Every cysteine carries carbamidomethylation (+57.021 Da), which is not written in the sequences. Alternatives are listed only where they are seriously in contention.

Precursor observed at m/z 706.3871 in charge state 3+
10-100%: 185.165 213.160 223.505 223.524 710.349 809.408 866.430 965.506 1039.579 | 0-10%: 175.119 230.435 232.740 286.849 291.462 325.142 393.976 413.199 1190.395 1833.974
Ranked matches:
- IVLPSDLSVDLVGVSDSVFR	90%
Molecular formula: C95H157N23O31; Matched intensity: 72%; Backbone bonds with an ion: 7 of 19; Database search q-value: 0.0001; Observed mass: 2116.139 Da; Residues whose order the peaks leave open: I1-V2, L3-D10, S15-F19
Peaks accounted for: 175.119 y1+, 710.349 y6+, 809.408 y7+, 866.430 y8+, 965.506 y9+, 213.160 b2+, 1039.579 b10+, 185.165 a2+

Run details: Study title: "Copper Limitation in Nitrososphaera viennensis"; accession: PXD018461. organism=Nitrososphaera viennensis EN76. Conditions of this sample: strain: EN76; material: cells; treatment: copper limitation (TETA chelator); time: 13 days; extract: TRIzol protein extract. Proteolysis was carried out with trypsin. The measurements were made on Q Exactive Plus. The software merged each recognised isotope cluster into one peak at charge 1.